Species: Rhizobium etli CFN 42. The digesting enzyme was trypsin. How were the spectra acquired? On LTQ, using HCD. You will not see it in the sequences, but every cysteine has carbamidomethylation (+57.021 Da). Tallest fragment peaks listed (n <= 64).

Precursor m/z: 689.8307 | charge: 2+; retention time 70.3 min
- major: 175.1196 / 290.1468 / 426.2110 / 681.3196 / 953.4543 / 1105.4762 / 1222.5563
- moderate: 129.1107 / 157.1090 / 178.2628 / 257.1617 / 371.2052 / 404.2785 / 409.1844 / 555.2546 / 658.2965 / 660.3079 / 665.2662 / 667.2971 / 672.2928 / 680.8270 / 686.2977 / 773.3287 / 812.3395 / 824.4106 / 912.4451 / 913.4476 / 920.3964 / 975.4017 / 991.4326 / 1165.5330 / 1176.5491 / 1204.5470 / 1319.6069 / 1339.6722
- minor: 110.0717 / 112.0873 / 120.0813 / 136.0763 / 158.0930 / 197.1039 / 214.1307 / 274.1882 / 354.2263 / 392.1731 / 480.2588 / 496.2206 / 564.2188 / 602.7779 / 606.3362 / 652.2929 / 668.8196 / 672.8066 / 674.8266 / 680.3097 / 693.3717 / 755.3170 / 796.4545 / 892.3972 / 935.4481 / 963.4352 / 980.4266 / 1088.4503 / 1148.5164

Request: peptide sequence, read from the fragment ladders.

The precursor at m/z 689.8307 with charge 2+ has a neutral mass of 1377.647 Da.

The y ladder begins at 19.018 (water plus a proton) and is read from the C-terminus:
y1 175.1196: +156.1018 = R
y2 274.1882: +99.0686 = V
y ion 606.3362: +332.1480 = an unread stretch
y ion 693.3717: +87.0355 = S
y ion 824.4106: +131.0389 = M
y ion 953.4543: +129.0437 = E
y ion 1165.5330: +212.0787 = possibly D + P
y ion 1222.5563: +57.0233 = G
Between the last y ion and the whole peptide (MH+): 156.10 = R

b series, reading in from the N-terminus, initial value a proton (1.007):
b2 214.1307: +213.1234 = possibly G + R, or N + V
b4 426.2110: +212.0803 = possibly D + P
b5 555.2546: +129.0436 = E
b6 686.2977: +131.0431 = M
b7 773.3287: +87.0310 = S
b8 920.3964: +147.0677 = F
b9 991.4326: +71.0362 = A
b10 1105.4762: +114.0436 = N
b11 1204.5470: +99.0708 = V
From the final b ion to the whole peptide (MH+ minus water): 156.10 = R

From these steps alone: RG[212.0803 Da]EMSFANVR.

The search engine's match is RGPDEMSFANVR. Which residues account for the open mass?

PD accounts for the 212.0803 gap (calc. 212.080).
The peptide's calculated mass is 1377.646 Da.

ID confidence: 99%
Assignments: y1 +R at 175.12, y2 +V at 274.19, y5 +FAN at 606.34, y6 +S at 693.37, y7 +M at 824.41, y8 +E at 953.45, y10 +PD at 1165.53, y11 +G at 1222.56, b2 +RG at 214.13, b4 +PD at 426.21, b5 +E at 555.25, b6 +M at 686.30, b7 +S at 773.33, b8 +F at 920.40, b9 +A at 991.43, b9²⁺ at 496.22, b10 +N at 1105.48, b11 +V at 1204.55, b11²⁺ at 602.78, y1-H2O at 157.11, y1-NH3 at 158.09, y2-NH3 at 257.16, y3-NH3 at 371.21, y8-H2O at 935.45, y10-NH3 at 1148.52, b2-NH3 at 197.10, b4-NH3 at 409.18, b7-H2O at 755.32, b10-NH3 at 1088.45, a6 at 658.30, a8 at 892.40, a9 at 963.44, a11 at 1176.55, precursor-H2O²⁺ at 680.83, precursor-NH3²⁺ at 681.32, immonium R-NH3 at 112.09, immonium F at 120.08